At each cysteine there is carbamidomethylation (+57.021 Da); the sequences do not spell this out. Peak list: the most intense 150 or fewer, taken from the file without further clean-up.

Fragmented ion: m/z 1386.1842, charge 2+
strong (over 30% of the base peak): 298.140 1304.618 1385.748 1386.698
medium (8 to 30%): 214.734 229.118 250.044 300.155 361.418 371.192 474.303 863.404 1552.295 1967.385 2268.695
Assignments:
229.118 b2
298.140 int. PAE
300.155 b3
371.192 b4
474.303 y4
863.404 y7
1304.618 y11
Top candidate: DLAASPAEILAADGATPTKDNCDSVIR
Chance of being right: 60%
Also possible: none
Neutral mass: 2770.354 Da

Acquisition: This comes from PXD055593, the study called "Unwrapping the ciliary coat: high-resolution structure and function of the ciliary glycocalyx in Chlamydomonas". organism=Chlamydomonas reinhardtii. Sample conditions: strain: M32; genotype: wild type; material: isolated cilia. The proteins were cleaved with trypsin. MS/MS on Q Exactive HF, fragmentation by HCD.